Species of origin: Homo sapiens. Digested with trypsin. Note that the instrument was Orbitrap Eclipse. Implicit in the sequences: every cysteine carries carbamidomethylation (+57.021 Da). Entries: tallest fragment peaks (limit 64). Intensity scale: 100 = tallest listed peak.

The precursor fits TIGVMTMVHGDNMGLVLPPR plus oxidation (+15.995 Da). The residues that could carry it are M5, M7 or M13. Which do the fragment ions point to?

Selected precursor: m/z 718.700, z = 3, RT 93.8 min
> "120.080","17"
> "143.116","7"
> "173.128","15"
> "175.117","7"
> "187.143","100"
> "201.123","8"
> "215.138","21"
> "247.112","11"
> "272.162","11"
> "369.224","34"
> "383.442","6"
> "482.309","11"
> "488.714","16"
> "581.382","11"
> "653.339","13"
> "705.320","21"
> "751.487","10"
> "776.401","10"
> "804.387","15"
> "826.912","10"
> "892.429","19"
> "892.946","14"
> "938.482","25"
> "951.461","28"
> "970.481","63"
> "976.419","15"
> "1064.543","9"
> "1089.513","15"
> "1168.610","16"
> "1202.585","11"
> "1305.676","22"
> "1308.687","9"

With the modification at M7, the peptide reads TIGVMTM(ox)VHGDNMGLVLPPR. Judged by y14^2+ at 776.401 and y15^2+ at 826.912, the fit is to M7 and not to M5. On the basis of y12^2+ at 653.339, y11 at 1168.610 and y12 at 1305.676, the site that fits is M7, not M13.

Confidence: 95%
Fragment ions: y1 at 175.12, a2 at 187.14, b2 at 215.14, internal M(ox)V at 247.11, b3 at 272.16, y3 at 369.22, y4 at 482.31, y5 at 581.38, y12^2+ at 653.34, y7 at 751.49, y14^2+ at 776.40, y15^2+ at 826.91, y16^2+ at 892.43, y18-CH4SO^2+ at 938.48, y18^2+ at 970.48, y11 at 1168.61, y12 at 1305.68